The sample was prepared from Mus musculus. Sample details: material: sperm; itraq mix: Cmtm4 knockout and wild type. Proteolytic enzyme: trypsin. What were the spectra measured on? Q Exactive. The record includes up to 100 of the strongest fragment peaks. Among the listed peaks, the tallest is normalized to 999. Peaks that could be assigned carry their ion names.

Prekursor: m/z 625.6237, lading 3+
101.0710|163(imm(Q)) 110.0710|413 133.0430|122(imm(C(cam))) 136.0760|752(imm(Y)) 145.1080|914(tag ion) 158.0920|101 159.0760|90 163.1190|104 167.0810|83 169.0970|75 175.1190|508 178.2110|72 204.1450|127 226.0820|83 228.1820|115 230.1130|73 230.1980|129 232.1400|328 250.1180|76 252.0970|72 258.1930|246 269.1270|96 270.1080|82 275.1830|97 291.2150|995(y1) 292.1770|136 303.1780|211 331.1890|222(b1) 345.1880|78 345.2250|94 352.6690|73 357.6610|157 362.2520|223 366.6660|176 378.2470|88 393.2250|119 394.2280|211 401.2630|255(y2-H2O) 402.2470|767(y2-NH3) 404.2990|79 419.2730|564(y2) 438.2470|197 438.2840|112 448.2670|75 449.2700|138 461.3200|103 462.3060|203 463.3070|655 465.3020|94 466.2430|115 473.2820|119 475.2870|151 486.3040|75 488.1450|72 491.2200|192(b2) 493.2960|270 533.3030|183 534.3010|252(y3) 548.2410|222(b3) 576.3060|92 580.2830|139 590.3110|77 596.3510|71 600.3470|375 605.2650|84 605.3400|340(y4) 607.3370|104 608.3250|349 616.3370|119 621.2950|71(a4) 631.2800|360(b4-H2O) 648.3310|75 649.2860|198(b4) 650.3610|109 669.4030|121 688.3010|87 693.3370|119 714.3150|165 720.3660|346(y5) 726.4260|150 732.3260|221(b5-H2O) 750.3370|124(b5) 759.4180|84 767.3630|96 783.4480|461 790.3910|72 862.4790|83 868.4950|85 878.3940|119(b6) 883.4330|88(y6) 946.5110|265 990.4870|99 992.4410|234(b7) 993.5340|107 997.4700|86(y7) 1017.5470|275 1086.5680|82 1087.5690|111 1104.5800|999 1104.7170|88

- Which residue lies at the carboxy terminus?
  Lysine, i.e. K.

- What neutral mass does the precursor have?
  Taking the proton mass 1.00728 off the m/z and then multiplying by 3 gives 1873.849 Da.

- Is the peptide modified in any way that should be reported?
  Yes, modified as follows: an iTRAQ 4-plex tag on the N-terminus, carbamidomethylation on C2 and an iTRAQ 4-plex tag on K13.

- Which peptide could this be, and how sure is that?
  [iTRAQ4plex]-WC[Carbamidomethyl]GTTQNYDADQK[iTRAQ4plex] - 99%

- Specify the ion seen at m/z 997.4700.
  The peak at m/z 997.4700 is the ion y7, which here means the last 7 residues (NYDADQK), charge 1+.

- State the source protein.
  Fibronectin (Fn1, P11276), residues 445 to 457.

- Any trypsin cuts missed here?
  Count: 0.